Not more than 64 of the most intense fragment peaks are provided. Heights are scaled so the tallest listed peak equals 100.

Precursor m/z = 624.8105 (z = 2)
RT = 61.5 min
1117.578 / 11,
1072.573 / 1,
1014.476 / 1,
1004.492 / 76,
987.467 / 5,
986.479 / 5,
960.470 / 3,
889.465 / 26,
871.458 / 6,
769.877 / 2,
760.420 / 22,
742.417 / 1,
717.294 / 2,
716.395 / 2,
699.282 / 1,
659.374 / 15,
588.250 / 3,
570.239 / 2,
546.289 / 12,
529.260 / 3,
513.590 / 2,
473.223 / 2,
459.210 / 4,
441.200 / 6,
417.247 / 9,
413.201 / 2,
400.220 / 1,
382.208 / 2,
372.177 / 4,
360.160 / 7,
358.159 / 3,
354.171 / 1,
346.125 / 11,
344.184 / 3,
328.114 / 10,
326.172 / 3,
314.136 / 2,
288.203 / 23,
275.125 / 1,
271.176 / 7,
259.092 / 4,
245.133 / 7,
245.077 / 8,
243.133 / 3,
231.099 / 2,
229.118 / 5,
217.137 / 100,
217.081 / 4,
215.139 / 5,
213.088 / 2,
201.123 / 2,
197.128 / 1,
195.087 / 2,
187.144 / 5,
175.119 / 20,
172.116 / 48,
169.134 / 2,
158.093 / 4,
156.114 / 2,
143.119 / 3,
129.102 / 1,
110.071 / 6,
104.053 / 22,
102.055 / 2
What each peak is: 102.06 = E immonium; 104.05 = M immonium; 158.09 = y1-NH3; 175.12 = y1; 187.14 = internal TI-CO; 197.13 = internal TI-H2O; 201.12 = internal ID-CO; 213.09 = internal ET-H2O; 215.14 = internal TI; 217.08 = internal DE-CO; 217.14 = a2; 229.12 = internal ID; 231.10 = internal ET; 243.13 = internal IE; 245.08 = internal DE; 245.13 = b2; 259.09 = internal EE; 271.18 = y2-NH3; 288.20 = y2; 326.17 = internal ETI-H2O; 328.11 = internal DET-H2O; 344.18 = internal ETI; 346.13 = internal DET; 358.16 = internal IDE; 360.16 = b3; 372.18 = internal IEE; 400.22 = y3-NH3; 417.25 = y3; 459.21 = internal IDET; 473.22 = internal ETIE; 529.26 = y4-NH3; 546.29 = y4; 659.37 = y5; 742.42 = y6-H2O; 760.42 = y6; 871.46 = y7-H2O; 889.47 = y7; 986.48 = y8-H2O; 987.47 = y8-NH3; 1004.49 = y8; 1117.58 = y9
Plausible peptides: {"MIDETIEEIR": "99%"}
PTMs: none
Error: -0.2 ppm
Explained intensity: 83%
Bonds covered: 9 of 9
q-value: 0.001
Observed mass: 1247.606 Da

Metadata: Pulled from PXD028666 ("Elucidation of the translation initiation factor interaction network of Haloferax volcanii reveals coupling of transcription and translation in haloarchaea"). Sample organism: Haloferax volcanii. The sample: material: cytoplasmic extract, nickel affinity eluate; extract: His6-tag co-affinity isolation, tryptic digest. The peptides come from proteins digested with trypsin. Setup: LTQ Orbitrap Velos, HCD.